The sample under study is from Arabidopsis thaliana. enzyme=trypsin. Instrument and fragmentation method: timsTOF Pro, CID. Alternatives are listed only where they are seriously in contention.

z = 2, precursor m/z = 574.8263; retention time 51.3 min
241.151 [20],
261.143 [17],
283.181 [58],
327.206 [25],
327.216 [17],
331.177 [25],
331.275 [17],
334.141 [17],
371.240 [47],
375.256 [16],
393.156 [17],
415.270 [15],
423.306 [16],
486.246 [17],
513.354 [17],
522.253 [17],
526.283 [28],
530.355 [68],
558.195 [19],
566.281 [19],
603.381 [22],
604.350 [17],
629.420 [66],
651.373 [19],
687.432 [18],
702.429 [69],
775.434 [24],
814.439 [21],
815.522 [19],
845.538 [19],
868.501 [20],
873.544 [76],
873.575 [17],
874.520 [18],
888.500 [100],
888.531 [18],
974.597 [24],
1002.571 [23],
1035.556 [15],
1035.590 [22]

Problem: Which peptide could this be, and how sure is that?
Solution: LFIRVPFEQ (99%)

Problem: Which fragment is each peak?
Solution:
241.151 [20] unassigned,
261.143 [17] unassigned,
283.181 [58] unassigned,
327.206 [25] unassigned,
327.216 [17] unassigned,
331.177 [25] unassigned,
331.275 [17] unassigned,
334.141 [17] unassigned,
371.240 [47] unassigned,
375.256 [16] unassigned,
393.156 [17] unassigned,
415.270 [15] unassigned,
423.306 [16] unassigned,
486.246 [17] unassigned,
513.354 [17] unassigned,
522.253 [17] unassigned,
526.283 [28] unassigned,
530.355 [68] b4,
558.195 [19] unassigned,
566.281 [19] unassigned,
603.381 [22] unassigned,
604.350 [17] unassigned,
629.420 [66] b5,
651.373 [19] unassigned,
687.432 [18] unassigned,
702.429 [69] unassigned,
775.434 [24] unassigned,
814.439 [21] unassigned,
815.522 [19] unassigned,
845.538 [19] unassigned,
868.501 [20] unassigned,
873.544 [76] b7,
873.575 [17] unassigned,
874.520 [18] unassigned,
888.500 [100] y7,
888.531 [18] unassigned,
974.597 [24] a8,
1002.571 [23] b8,
1035.556 [15] y8,
1035.590 [22] unassigned